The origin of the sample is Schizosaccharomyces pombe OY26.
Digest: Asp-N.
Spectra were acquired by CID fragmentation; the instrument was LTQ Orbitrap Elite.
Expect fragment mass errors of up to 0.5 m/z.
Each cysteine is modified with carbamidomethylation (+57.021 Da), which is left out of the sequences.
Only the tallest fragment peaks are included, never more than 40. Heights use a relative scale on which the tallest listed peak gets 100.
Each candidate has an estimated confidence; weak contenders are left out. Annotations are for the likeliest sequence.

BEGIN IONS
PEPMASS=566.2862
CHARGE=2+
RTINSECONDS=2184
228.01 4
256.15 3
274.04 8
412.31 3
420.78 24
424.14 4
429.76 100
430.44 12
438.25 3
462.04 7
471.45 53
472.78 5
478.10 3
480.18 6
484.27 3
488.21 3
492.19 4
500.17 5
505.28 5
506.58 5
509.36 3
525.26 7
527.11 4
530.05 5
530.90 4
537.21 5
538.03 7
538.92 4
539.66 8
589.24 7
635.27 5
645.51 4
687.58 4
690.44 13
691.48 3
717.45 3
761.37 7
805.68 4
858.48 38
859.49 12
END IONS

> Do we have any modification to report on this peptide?
Negative.

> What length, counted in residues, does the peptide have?
It contains 12 residues.

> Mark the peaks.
{"256.15": "b3-H2O", "274.04": "b3", "420.78": "y9-H2O++", "424.14": "b5-H2O", "429.76": "y9++", "471.45": "y10-H2O++", "480.18": "y10++", "488.21": "y5", "525.26": "b6-H2O", "589.24": "y6", "690.44": "y7", "691.48": "y7 13C", "761.37": "y8", "858.48": "y9", "859.49": "y9 13C"}

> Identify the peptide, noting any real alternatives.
{"DGTPATTAQAAK": "near certain, 99%"}

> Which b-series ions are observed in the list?
b3.

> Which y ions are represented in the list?
y5, y6, y7, y8, y9 and y10.

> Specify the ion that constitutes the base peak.
Identity of m/z 429.76: y9++ - the last 9 residues (PATTAQAAK), charge 2+.

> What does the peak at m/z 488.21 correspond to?
m/z 488.21: y5, the last 5 residues (AQAAK), charge 1+.